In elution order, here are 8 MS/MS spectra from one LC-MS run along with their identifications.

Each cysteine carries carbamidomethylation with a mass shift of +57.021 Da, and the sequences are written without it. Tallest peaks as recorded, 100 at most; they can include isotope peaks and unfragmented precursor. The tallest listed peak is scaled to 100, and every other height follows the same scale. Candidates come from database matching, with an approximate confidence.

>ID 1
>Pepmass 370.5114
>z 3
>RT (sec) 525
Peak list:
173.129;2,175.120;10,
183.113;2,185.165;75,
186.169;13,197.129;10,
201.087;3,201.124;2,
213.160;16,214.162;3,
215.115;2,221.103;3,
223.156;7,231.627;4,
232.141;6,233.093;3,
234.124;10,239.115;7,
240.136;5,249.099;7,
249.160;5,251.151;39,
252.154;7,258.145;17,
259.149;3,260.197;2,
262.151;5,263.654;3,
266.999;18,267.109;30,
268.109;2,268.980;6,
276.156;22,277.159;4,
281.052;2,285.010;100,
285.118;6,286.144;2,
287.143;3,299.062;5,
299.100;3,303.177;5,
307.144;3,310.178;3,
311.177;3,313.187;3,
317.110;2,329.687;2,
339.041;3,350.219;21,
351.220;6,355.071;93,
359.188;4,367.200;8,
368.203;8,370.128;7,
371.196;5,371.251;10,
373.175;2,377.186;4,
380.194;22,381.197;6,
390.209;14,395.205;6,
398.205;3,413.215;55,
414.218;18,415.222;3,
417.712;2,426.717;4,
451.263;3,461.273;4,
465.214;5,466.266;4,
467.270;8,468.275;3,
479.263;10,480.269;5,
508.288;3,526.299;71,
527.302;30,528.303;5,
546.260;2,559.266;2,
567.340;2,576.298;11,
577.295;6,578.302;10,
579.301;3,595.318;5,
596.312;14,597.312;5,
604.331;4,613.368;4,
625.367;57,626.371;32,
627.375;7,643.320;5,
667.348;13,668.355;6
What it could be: {"AKEDFESAGR": "90%"}
Chemical formula: C46H72N14O18 | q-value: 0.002 | Protein: Hyaluronidase (SPAM1, A0A8U0NMP2)
Fragment assignments:
175.12	y1 +R
232.14	y2 +G
303.18	y3 +A
390.21	y4 +S
215.12	y2-17
183.11	b2-17

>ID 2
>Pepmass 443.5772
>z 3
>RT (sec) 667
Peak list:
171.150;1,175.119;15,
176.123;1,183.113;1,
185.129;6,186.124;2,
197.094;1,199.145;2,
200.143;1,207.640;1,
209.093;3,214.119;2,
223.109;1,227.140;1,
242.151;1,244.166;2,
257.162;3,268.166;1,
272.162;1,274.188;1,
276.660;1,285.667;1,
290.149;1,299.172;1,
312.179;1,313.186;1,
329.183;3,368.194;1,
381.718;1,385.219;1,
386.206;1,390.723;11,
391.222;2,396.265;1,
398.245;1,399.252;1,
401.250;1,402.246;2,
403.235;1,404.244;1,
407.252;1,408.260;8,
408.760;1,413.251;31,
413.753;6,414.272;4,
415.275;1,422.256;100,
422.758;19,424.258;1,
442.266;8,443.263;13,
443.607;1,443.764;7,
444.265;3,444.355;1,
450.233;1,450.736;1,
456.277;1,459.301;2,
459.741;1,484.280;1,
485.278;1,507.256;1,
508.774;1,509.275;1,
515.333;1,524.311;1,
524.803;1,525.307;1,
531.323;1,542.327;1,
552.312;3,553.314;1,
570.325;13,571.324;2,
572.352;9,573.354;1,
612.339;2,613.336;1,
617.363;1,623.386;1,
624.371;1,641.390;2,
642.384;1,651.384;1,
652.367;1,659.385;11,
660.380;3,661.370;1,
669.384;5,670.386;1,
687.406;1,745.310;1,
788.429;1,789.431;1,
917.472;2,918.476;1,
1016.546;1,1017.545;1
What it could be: {"VNVVEQEKIDR": "90%"}
Chemical formula: C56H97N17O20 | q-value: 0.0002
Fragment assignments:
175.12	y1 +R
290.15	y2 +D
403.24	y3 +I
531.32	y4 +K
788.43	y6 +QE
917.47	y7 +E
1016.55	y8 +V
508.77	y8(2+)
214.12	b2 +VN
313.19	b3 +V
385.22	y3-18
386.21	y3-17
257.16	y4-18(2+)
450.23	y7-18(2+)
197.09	b2-17
186.12	a2
176.12	y1 M+1
450.74	y7-18(2+) M+1
509.28	y8(2+) M+1
789.43	y6 M+1
918.48	y7 M+1
1017.55	y8 M+1

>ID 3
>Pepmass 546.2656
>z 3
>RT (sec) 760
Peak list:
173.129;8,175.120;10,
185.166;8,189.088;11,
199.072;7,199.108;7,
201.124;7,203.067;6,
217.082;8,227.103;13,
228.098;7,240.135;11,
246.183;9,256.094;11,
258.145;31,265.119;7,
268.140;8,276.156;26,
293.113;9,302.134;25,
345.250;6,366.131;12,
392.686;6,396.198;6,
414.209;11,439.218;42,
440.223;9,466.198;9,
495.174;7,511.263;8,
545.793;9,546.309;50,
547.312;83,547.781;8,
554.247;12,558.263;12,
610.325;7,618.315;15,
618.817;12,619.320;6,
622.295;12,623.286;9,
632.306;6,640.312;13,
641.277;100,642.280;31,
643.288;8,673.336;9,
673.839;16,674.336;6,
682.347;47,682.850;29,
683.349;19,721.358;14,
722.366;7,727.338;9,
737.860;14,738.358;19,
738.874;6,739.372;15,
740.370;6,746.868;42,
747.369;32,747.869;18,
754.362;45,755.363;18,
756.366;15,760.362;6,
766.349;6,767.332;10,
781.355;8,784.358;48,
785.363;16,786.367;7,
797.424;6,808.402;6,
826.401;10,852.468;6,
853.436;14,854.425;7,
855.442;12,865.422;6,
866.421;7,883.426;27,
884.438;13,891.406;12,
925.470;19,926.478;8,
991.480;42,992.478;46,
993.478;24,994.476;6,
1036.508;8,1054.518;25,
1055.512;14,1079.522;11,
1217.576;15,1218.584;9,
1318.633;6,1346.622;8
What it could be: {"GSEQRPEVISDYEK": "99%"}
Chemical formula: C69H109N19O27 | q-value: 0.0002
Fragment assignments:
276.16	y2 +EK
439.22	y3 +Y
554.25	y4 +D
641.28	y5 +S
754.36	y6 +I
853.44	y7 +V
1079.52	y9 +PE
618.32	y10(2+) +R
682.35	y11(2+) +Q
746.87	y12(2+) +E
558.26	b5
784.36	b7 +PE
392.69	b7(2+)
883.43	b8 +V
258.15	y2-18
673.34	y11-18(2+)
673.84	y11-17(2+)
737.86	y12-18(2+)
738.36	y12-17(2+)
256.09	b3-18
766.35	b7-18
767.33	b7-17
865.42	b8-18
756.37	a7
173.13	internal IS-28
189.09	internal SE-28
199.07	internal SE-18
199.11	internal PE-28
201.12	internal IS
203.07	internal SD
217.08	internal SE
227.10	internal PE
265.12	internal YE-28
293.11	internal YE
366.13	internal SDY
396.20	internal EQR-18
414.21	internal EQR
495.17	internal SDYE
511.26	internal EQRP
440.22	y3 M+1
618.82	y10(2+) M+1
619.32	y10(2+) M+2
642.28	y5 M+1
643.29	y5 M+2
674.34	y11-17(2+) M+1
682.85	y11(2+) M+1
683.35	y11(2+) M+2
747.37	y12(2+) M+1
747.87	y12(2+) M+2
755.36	y6 M+1
785.36	b7 M+1
786.37	b7 M+2

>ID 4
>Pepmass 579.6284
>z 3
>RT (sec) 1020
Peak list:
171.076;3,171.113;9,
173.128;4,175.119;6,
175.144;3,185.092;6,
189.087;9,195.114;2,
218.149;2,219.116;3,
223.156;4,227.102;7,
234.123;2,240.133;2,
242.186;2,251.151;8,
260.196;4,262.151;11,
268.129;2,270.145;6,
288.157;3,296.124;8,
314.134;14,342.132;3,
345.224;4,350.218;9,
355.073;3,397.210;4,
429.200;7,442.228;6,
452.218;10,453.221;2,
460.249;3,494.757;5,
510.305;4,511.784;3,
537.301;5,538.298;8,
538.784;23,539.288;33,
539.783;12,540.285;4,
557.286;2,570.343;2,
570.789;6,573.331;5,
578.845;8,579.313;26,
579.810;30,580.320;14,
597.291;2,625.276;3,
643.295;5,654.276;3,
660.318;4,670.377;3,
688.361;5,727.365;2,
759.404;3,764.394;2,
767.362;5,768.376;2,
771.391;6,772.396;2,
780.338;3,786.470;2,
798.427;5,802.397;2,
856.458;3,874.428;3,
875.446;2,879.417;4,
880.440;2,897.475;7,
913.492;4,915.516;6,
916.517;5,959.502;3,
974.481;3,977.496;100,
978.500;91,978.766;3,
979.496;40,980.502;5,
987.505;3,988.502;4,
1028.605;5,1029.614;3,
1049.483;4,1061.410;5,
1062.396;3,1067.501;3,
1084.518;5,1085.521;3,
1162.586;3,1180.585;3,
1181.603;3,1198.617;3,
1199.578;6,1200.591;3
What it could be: {"STVLHPEDSTLKPSEP": "99%"}
Chemical formula: C75H121N19O28 | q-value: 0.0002 | Protein: Ammonium transporter Rh type C (RHCG, A0A8U0N210)
Fragment assignments:
429.20	y4
670.38	y6 +LK
1199.58	y11
189.09	b2 +ST
288.16	b3 +V
538.30	b5 +LH
764.39	b7 +PE
879.42	b8 +D
1067.50	b10 +ST
1180.59	b11 +L
227.10	y2-18
314.13	y3-18
539.29	y5-18
1084.52	y10-18
171.08	b2-18
270.15	b3-18
1049.48	b10-18
802.40	b15-18(2+)
510.31	a5
342.13	internal PED
350.22	internal VLH
442.23	internal KPSE
643.30	internal PEDSTL
1085.52	y10-18 M+1
1200.59	y11 M+1

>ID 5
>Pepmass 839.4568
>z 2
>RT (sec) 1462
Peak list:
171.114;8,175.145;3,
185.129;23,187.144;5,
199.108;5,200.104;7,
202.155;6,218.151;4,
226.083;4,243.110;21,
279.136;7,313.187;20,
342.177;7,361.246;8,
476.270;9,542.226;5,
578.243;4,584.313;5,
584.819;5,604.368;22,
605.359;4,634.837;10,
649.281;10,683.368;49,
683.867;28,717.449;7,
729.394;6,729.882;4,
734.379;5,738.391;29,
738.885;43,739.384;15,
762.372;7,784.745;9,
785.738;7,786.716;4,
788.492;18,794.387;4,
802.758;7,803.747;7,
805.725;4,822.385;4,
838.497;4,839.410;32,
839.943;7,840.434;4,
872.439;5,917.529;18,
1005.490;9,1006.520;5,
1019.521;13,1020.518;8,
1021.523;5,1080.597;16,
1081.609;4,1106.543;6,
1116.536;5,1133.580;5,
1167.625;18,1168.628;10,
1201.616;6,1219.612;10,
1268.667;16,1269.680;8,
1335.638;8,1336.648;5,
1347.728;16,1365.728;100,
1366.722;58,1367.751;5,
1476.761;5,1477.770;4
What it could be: {"LAQPTSYEAIKDTIK": "99%"}
Chemical formula: C75H124N18O25 | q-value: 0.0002 | Protein: Glyceraldehyde-3-phosphate dehydrogenase (GAPDHS, A0A8U0RYL2)
Fragment assignments:
361.25	y3 +TIK
476.27	y4 +D
604.37	y5 +K
717.45	y6 +I
788.49	y7 +A
917.53	y8 +E
1080.60	y9 +Y
1167.63	y10 +S
584.31	y10(2+)
1268.67	y11 +T
634.84	y11(2+)
1365.73	y12 +P
683.37	y12(2+)
185.13	b2 +LA
313.19	b3 +Q
1347.73	y12-18
1476.76	y13-17
738.39	y13-18(2+)
738.89	y13-17(2+)
171.11	internal PT-28
199.11	internal PT
200.10	internal AQ
578.24	internal PTSYE
649.28	internal PTSYEA
584.82	y10(2+) M+1
683.87	y12(2+) M+1
739.38	y13-17(2+) M+1
1081.61	y9 M+1
1168.63	y10 M+1
1269.68	y11 M+1
1366.72	y12 M+1
1477.77	y13-17 M+1

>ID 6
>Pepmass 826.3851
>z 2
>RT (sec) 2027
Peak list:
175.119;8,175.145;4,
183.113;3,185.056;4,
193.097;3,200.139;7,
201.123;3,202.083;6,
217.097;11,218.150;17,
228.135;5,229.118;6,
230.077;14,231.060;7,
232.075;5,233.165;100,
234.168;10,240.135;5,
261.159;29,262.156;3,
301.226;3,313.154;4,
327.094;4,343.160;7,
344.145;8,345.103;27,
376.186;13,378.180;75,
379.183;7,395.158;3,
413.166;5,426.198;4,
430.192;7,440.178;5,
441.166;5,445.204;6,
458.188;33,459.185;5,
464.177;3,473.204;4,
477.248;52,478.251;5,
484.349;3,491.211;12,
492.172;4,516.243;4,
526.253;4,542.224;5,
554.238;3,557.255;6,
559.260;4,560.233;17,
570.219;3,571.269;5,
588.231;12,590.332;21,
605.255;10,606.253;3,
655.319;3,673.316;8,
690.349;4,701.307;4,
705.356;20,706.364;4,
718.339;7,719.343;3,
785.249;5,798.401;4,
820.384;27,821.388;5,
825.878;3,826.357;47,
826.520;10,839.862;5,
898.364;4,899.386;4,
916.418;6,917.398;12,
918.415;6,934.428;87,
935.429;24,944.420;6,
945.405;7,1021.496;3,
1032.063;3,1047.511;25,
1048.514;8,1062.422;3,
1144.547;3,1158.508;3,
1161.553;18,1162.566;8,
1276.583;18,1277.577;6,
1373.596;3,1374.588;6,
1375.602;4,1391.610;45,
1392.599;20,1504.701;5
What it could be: {"FLDDNINDDIVCAK": "99%"}
Chemical formula: C70H110N18O26S | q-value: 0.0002
Fragment assignments:
218.15	y2 +AK
378.18	y3 +C
477.25	y4 +V
590.33	y5 +I
705.36	y6 +D
820.38	y7 +D
934.43	y8 +N
1047.51	y9 +I
1161.55	y10 +N
1276.58	y11 +D
1391.61	y12 +D
1504.70	y13 +L
261.16	b2 +FL
376.19	b3 +D
491.21	b4 +D
605.26	b5 +N
718.34	b6 +I
200.14	y2-18
201.12	y2-17
916.42	y8-18
917.40	y8-17
1373.60	y12-18
1374.59	y12-17
473.20	b4-18
588.23	b5-17
701.31	b6-17
233.17	a2
202.08	internal DN-28
228.14	internal NI
229.12	internal LD
230.08	internal DN
231.06	internal DD
232.08	internal CA
343.16	internal DNI
344.15	internal LDD
345.10	internal DDN
458.19	internal LDDN
234.17	a2 M+1
379.18	y3 M+1
478.25	y4 M+1
606.25	b5 M+1
706.36	y6 M+1
719.34	b6 M+1
821.39	y7 M+1
935.43	y8 M+1
1048.51	y9 M+1
1162.57	y10 M+1
1277.58	y11 M+1
1375.60	y12-17 M+1

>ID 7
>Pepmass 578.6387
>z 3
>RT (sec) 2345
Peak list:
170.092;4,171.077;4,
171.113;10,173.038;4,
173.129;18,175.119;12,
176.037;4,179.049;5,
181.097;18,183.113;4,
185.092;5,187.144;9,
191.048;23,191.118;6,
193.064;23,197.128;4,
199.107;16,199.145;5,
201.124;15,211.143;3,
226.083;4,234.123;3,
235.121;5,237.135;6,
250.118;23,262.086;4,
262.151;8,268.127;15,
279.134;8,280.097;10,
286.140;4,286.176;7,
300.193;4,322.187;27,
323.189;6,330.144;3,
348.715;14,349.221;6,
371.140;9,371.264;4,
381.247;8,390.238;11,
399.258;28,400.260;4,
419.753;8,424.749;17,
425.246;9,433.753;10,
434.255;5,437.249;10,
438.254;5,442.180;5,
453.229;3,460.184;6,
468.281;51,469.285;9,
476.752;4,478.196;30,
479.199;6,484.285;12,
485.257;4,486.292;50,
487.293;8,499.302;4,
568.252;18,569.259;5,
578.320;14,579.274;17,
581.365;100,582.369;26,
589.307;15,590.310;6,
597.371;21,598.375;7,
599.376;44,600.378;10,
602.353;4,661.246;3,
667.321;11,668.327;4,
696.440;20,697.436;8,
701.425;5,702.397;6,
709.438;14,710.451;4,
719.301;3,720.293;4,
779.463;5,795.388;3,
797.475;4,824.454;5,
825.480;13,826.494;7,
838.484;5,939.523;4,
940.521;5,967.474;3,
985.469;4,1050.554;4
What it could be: {"IRVDIVENQVMDFR": "90%"}
Chemical formula: C75H124N22O23S | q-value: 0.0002
Fragment assignments:
175.12	y1 +R
322.19	y2 +F
568.25	y4 +MD
667.32	y5 +V
484.29	b4
597.37	b5 +I
696.44	b6 +V
825.48	b7 +E
939.52	b8 +N
1050.55	b9-17
323.19	y2 M+1
569.26	y4 M+1
598.38	b5 M+1
668.33	y5 M+1
940.52	b8 M+1

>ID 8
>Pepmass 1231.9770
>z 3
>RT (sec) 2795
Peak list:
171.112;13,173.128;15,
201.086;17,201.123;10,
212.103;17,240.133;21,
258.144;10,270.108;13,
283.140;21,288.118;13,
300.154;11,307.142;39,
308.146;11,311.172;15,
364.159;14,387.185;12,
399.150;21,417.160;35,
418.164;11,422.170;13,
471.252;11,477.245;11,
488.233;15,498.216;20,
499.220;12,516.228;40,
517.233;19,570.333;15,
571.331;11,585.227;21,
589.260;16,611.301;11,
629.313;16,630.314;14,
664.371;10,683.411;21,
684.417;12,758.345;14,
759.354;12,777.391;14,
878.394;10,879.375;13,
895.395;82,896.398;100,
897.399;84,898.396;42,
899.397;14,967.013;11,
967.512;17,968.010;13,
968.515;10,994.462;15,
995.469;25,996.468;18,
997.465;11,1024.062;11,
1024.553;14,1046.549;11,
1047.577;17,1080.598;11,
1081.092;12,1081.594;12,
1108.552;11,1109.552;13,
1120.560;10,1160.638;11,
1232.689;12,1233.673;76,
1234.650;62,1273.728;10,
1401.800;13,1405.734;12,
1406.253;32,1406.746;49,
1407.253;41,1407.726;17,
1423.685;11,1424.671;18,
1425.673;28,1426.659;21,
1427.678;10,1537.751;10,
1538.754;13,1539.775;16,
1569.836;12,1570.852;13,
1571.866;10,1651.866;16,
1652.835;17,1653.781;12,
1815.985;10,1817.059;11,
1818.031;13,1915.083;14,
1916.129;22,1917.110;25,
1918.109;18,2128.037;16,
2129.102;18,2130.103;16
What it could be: {"ESAEVIEKPPIYVLPEHILLGCVIVPNVYDCK": "90%"}
Chemical formula: C169H269N39O49S2 | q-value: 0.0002 | Protein: WAP domain-containing protein (M3Z1Q0)
Fragment assignments:
307.14	y2 +CK
422.17	y3 +D
585.23	y4 +Y
895.40	y7 +PNV
994.46	y8 +V
288.12	b3 +ESA
417.16	b4 +E
516.23	b5 +V
629.31	b6 +I
270.11	b3-18
399.15	b4-18
498.22	b5-18
611.30	b6-18
488.23	a5
300.15	internal AEV
311.17	internal VPN
364.16	internal PEH
387.19	internal SAEV
477.25	internal LPEH
589.26	internal PNVYD
683.41	internal PPIYVL
308.15	y2 M+1
418.16	b4 M+1
499.22	b5-18 M+1
517.23	b5 M+1
684.42	internal PPIYVL M+1

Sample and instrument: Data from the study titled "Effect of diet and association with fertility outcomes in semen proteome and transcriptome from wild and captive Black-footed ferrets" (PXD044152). Sample organism: Mustela nigripes. Sample conditions: material: semen (pooled by diet group); method: C18 nanoLC 60 min, Orbitrap Exploris 480, data-dependent acquisition. The protease used was trypsin.